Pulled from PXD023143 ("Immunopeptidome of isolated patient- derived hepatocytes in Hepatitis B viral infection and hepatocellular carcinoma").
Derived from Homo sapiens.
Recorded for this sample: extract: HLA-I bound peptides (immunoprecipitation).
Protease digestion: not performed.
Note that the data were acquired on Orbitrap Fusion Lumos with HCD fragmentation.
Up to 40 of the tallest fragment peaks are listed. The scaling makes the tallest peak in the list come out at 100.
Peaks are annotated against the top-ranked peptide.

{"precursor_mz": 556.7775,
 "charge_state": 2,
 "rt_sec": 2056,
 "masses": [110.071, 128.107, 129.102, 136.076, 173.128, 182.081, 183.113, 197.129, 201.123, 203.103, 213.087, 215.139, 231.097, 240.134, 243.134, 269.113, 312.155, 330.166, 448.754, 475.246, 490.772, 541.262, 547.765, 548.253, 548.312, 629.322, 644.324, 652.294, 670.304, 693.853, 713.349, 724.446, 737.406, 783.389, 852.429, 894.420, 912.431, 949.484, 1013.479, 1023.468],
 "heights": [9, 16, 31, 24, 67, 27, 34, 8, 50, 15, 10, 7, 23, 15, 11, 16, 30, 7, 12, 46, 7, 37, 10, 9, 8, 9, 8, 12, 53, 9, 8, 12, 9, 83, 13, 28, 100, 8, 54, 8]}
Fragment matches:
136.076 → imm Y
173.128 → a2
182.081 → y1
183.113 → b2-H2O
201.123 → b2
203.103 → internal TE-CO
213.087 → internal TE-H2O
215.139 → internal EI-CO
231.097 → internal TE
243.134 → internal EI
269.113 → y2
312.155 → b3-H2O
330.166 → b3
541.262 → y5
652.294 → y6-H2O
670.304 → y6
783.389 → y7
894.420 → y8-H2O
912.431 → y8
1013.479 → y9
Likeliest peptide: VTEIEKGSSY - secure
Mods: none; Molecular formula: C48H77N11O19; Precursor error: +0.7 ppm; Share of listed intensity explained: 73%; Protein match: 1-acyl-sn-glycerol-3-phosphate acyltransferase gamma (AGPAT3, Q9NRZ7); Protein positions: 358-367; Taxon: Homo sapiens